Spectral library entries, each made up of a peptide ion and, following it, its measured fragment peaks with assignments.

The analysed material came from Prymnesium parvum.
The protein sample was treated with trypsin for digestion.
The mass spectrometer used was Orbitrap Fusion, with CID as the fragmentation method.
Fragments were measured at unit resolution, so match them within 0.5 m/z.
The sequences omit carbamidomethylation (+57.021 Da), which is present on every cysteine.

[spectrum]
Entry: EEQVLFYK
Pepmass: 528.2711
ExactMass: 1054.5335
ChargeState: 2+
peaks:
171.16;29,175.14;35,183.18;18,199.17;44,213.20;18,
241.11;36 "b(2)-H2O",251.14;18,259.04;28 "b(2)",288.25;51,310.26;401 "y(2)",
313.16;20,369.09;347 "b(3)-H2O",387.30;19,390.23;18,399.27;67 "y(6)²⁺",
416.22;79,428.11;34,429.19;29,440.18;247 "y(3)-NH3",440.69;21,
451.17;22,457.24;996 "y(3)",468.23;914 "b(4)-H2O",468.86;25,471.21;35,
471.78;20,472.30;19,486.23;42 "b(4)",505.66;21,506.24;22,
510.26;42,510.74;29,515.33;135,518.68;150,519.20;545 "precursor-H2O²⁺",
519.68;44,521.97;28,522.41;34,541.30;47,553.19;25,
564.16;35,569.93;24,570.41;999 "y(4)",580.30;28,580.77;32,
581.26;579 "b(5)-H2O",581.74;26,599.31;61 "b(5)",622.37;18,628.31;24,
640.48;42,646.24;19,654.29;21,669.43;210 "y(5)",711.31;19,
728.29;230 "b(6)-H2O",743.52;36,797.52;80 "y(6)",843.37;38,844.34;38,
844.70;22,857.54;197,881.46;36 "a(7)",891.51;69 "b(7)-H2O"
Est. probability: 99%

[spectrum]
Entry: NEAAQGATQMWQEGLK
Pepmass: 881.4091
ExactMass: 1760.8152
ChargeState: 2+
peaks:
315.18;173 "b(3)",317.23;95 "y(3)",359.26;158,386.07;140 "b(4)",446.31;171 "y(4)",
472.32;73,514.21;127 "b(5)",517.29;78,535.23;144,552.26;134,
553.12;73,554.24;75 "b(6)-NH3",559.39;205,570.33;163,571.22;92,
574.32;304 "y(5)",625.43;73,642.24;124 "b(7)",688.42;85,724.26;85,
726.34;82 "b(8)-NH3",732.37;135,743.34;109 "b(8)",744.89;435,745.36;308,
759.97;192 "y(14)²⁺",760.47;397 "y(6)",772.14;80,789.47;251,801.90;172,
802.35;72,853.41;96 "b(9)-H2O",863.32;159,863.97;79,871.35;107 "b(9)",
871.90;236,872.40;323 "precursor-H2O²⁺",872.90;153,891.54;415 "y(7)",918.59;155,
972.42;83,989.54;168,1002.42;249 "b(10)",1019.55;312 "y(8)",1033.51;72,
1033.90;84,1034.62;273,1104.61;166,1105.56;130,1120.60;646 "y(9)",
1188.52;182 "b(11)",1191.64;999 "y(10)",1192.61;454 "y(10)+i",1248.69;857 "y(11)",1304.61;117,
1316.56;120 "b(12)",1359.64;132 "y(12)-NH3",1376.73;317 "y(12)",1445.71;133 "b(13)",1447.68;154 "y(13)",
1463.80;146,1488.78;164,1489.71;78,1615.71;118 "b(15)"
Est. probability: 99%

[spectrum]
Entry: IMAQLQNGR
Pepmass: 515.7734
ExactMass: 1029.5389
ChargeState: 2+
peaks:
169.26;177,175.14;70 "y(1)",217.16;194 "a(2)",228.16;109,233.15;88,
243.15;144,245.17;197 "b(2)",260.15;500,261.16;165,272.23;331,
273.15;120,292.17;61,316.14;76 "b(3)",346.20;128 "y(3)",369.85;84,
389.14;195,393.77;74 "y(7)²⁺",404.19;164,404.73;119,413.13;75,
414.30;76,415.19;71,444.22;79 "b(4)",449.77;76,450.26;64,
458.25;75,459.26;101 "y(8)²⁺",460.03;76,471.27;62,474.29;227 "y(4)",
497.21;96,497.65;110,498.20;168,499.34;178,503.55;89,
503.96;120,506.24;378,506.71;895 "precursor-H2O²⁺",507.29;275,509.29;251,
509.76;121,557.33;104 "b(5)",570.46;130,572.37;61,587.39;148 "y(5)",
616.38;82,641.46;321,642.42;124,658.93;293,659.47;126,
685.41;76 "b(6)",688.39;137,689.32;67,715.38;117 "y(6)",715.86;118,
738.39;102,739.32;56,757.32;66,758.35;238,759.40;110,
769.31;176,770.47;999,771.49;387,786.44;454 "y(7)"
Est. probability: 99%